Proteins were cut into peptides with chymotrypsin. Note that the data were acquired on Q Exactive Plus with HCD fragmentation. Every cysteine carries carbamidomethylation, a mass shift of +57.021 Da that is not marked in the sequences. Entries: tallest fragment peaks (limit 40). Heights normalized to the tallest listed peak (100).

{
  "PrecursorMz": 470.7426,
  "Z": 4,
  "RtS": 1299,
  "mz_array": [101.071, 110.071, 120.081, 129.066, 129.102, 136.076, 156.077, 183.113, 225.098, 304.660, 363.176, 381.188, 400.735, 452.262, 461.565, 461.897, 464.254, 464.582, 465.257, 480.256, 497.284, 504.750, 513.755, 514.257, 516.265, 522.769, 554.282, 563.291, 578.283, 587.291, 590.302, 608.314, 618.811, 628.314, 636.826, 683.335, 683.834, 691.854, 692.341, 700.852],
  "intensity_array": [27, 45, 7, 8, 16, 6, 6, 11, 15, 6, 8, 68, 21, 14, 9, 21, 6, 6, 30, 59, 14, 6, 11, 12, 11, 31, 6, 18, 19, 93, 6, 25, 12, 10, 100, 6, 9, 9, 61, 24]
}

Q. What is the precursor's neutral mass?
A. It is 1878.941 Da, since (m/z − 1.00728) × 4 gives that value.

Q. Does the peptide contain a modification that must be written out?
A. No.

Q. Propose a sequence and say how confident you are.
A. HSVGVQVEDEKRHGRF
Probability correct: 0.99

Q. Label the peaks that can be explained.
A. 516.265 is y4 | 400.735 is y6++ | 465.257 is y7++ | 522.769 is y8++ | 587.291 is y9++ | 636.826 is y10++ | 700.852 is y11++ | 225.098 is b2 | 381.188 is b4 | 480.256 is b5 | 608.314 is b6 | 304.660 is b6++ | 514.257 is y8-NH3++ | 578.283 is y9-H2O++ | 628.314 is y10-NH3++ | 691.854 is y11-H2O++ | 692.341 is y11-NH3++ | 363.176 is b4-H2O | 590.302 is b6-H2O | 452.262 is a5 | 101.071 is immonium Q | 110.071 is immonium H | 120.081 is immonium F

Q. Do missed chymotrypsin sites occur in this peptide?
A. The peptide contains none.

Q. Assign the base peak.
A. m/z 636.826 is due to y10++, that is, the last 10 residues (VEDEKRHGRF), charge 2+.

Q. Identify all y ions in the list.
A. y4, y6, y7, y8, y9, y10 and y11.

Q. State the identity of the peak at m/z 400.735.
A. The peak at m/z 400.735 belongs to y6++, i.e. the last 6 residues (KRHGRF), charge 2+.